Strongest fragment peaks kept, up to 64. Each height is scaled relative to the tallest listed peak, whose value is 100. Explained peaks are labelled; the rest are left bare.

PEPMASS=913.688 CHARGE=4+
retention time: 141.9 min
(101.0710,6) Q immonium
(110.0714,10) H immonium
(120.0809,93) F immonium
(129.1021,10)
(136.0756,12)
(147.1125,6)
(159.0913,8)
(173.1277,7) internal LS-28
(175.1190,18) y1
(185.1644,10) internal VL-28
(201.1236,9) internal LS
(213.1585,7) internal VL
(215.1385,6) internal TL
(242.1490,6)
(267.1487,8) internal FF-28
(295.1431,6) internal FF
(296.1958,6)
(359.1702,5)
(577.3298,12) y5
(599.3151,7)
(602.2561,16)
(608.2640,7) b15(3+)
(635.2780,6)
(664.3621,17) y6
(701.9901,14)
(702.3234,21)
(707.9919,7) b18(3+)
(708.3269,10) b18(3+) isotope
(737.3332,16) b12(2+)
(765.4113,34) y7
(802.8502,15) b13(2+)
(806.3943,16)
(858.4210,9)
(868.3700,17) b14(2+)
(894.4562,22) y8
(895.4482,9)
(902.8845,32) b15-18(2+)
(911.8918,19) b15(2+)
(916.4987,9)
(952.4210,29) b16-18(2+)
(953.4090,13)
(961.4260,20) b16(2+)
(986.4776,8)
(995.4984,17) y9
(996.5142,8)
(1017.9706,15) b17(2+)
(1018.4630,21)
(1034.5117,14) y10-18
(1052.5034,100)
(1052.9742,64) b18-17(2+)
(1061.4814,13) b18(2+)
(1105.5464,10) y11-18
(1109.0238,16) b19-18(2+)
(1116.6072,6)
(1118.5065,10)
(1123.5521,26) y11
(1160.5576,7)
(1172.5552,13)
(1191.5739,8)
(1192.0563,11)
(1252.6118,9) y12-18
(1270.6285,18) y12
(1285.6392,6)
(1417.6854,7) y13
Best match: SNQHTEFHHQNLMMSVLSLFFAGTETSSTTLR [0.99]
Molecular formula: C158H243N45O51S2; Theoretical neutral mass: 3650.7246 Da; Matched intensity: 63%; Cleavages seen: 16 of 31; Protein: Cytochrome P450 (Cyp2b10, G3X8Q9); Organism: Mus musculus; Observed mass: 3650.723 Da; Residues the ladder does not order: S1-L12, A22-G23, S28-L31

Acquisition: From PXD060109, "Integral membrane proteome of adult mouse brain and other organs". The sample derives from Mus musculus. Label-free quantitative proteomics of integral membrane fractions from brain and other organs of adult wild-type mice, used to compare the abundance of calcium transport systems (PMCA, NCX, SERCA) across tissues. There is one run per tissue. Recorded for this sample: genotype: wild type; material: lung; extract: integral membrane fraction (carbonate-extracted); time: adult. For digestion, trypsin was used.